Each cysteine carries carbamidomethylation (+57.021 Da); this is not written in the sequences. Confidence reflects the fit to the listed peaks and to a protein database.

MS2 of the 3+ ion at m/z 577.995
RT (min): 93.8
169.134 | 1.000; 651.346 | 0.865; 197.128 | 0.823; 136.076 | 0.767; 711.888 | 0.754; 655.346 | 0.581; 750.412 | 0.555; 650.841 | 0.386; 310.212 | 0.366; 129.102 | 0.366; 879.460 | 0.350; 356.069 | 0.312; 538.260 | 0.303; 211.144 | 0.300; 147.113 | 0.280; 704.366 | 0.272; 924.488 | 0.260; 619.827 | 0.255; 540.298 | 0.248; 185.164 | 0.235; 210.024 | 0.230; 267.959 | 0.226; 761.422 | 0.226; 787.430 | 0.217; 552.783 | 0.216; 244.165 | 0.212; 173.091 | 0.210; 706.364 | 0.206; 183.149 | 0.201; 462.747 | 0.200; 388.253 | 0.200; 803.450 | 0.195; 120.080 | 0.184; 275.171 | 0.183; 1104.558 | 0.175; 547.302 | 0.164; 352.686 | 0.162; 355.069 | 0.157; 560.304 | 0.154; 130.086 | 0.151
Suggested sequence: IPVIASGGIHNLGDIQK
Posterior probability: 0.99
Competing matches: none close
PTMs: none; Monoisotopic mass: 1730.9679 Da; Matched intensity: 38%; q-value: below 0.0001; Measured neutral mass: 1730.963 Da; Order taken from the database: S6-I9, N11-L12, G13-D14
Peak annotations:
129.102,y1-H2O
130.086,y1-NH3
147.113,y1
183.149,a2
211.144,b2
275.171,y2
310.212,b3
388.253,y3
462.747,y8(2+)
540.298,y16(3+)
560.304,y5
619.827,y12(2+)
655.346,y13(2+)
711.888,y14(2+)
761.422,y15(2+)
787.430,y7
924.488,y8
Likely interfering peptide: GGYEVLEFSR, 2+, precursor 578.79. Ions: y4 538.260, y5 651.346, y6 750.412, y7 879.460

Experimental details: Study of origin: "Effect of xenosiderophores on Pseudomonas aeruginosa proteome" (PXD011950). Origin (species): Pseudomonas aeruginosa PAO1. Sample details: strain: PAO1; material: cell lysate; medium: iron-starvation medium. The proteins were cleaved with trypsin. MS/MS acquired on Q Exactive.